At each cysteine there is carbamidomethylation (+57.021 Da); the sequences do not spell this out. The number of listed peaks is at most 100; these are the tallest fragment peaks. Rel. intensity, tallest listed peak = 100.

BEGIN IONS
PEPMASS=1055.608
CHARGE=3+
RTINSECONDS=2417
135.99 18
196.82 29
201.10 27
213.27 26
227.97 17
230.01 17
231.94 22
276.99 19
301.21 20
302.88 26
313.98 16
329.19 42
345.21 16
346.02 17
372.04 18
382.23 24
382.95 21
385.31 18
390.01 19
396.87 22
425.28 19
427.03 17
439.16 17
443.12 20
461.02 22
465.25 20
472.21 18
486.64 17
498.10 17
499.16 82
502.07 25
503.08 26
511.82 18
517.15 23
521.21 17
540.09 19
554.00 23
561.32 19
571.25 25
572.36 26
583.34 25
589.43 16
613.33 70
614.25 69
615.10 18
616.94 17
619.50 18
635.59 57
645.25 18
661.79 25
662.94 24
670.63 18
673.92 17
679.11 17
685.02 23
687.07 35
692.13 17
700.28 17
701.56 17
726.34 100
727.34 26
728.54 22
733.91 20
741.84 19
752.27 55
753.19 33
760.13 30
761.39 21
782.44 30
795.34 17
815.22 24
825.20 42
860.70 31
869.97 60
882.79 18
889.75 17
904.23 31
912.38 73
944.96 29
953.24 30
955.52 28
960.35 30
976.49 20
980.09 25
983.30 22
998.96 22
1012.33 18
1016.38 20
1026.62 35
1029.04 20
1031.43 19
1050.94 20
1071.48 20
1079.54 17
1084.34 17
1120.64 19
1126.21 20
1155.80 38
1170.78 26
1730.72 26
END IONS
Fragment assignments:
135.99  immonium Y
227.97  b2
231.94  y2
302.88  y3
425.28  b8++
499.16  y5
571.25  b10++
613.33  y6
726.34  y7
727.34  y7 13C
752.27  b7
753.19  b7 13C
825.20  y8
869.97  b16++
912.38  y9
1012.33  y20++
1026.62  b19++
1170.78  b22++
Leading candidate: KVQLLGLPEYLISLNGLSNSLSVLNPVAGR
ID confidence: 0.90
PTMs: none; Chemical formula: C143H242N38O42; Theoretical neutral mass: 3163.7969 Da; Explained intensity: 29%; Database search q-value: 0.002; Source protein: GIGYF family protein Gyf (Gyf, Q7KQM6); Protein's organism: Drosophila melanogaster; Precursor neutral mass: 3163.802 Da; Order not fixed by the main ion series: K1-V2, Q3-L7, E9-Y10, L11-G16, L17-N19, S20-L21, P26-V27, G29-R30

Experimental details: Organisms in this study: Drosophila melanogaster and Homo sapiens. Sample conditions: strain: S2. The proteins were cleaved with trypsin. Tandem mass spectra were obtained on Orbitrap Fusion. Fragments were measured at unit resolution, so match them within 0.5 m/z.